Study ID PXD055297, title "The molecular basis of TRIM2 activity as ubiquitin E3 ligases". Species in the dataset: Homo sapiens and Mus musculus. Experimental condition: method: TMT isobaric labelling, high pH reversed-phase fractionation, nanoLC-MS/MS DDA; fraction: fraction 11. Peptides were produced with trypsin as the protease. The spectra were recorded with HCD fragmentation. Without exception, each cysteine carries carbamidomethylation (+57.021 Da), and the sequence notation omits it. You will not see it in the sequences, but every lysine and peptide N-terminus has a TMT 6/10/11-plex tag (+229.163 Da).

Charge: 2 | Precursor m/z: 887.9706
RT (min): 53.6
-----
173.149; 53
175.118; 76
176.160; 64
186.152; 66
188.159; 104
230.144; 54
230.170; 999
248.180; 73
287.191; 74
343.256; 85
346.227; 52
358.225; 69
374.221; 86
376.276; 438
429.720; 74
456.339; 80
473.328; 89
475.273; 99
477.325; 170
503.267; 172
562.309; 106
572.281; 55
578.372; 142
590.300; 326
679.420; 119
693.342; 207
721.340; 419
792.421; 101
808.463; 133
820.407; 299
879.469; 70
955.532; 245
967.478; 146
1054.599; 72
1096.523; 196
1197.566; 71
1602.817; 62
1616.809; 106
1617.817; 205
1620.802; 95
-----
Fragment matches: y1 +K (376.276), y2 +T (477.325), y3 +T (578.372), y4 +T (679.420), y5 +E (808.463), y6 +F (955.532), y7 +V (1054.599), b1 +G (287.191), b2 +S (374.221), b3 +E (503.267), b4 +S (590.300), b5 +M (721.340), b6 +V (820.407), b7 +F (967.478), b8 +E (1096.523), b9 +T (1197.566), a2 (346.227), a3 (475.273), a5 (693.342), tag ion (230.170)
ID: GSESMVFETTTK (confidence 99%)
Modifications: only the fixed ones
Share of listed intensity explained: 73%
Backbone bonds with an ion: 11 of 11
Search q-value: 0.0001
Taxon: Mus musculus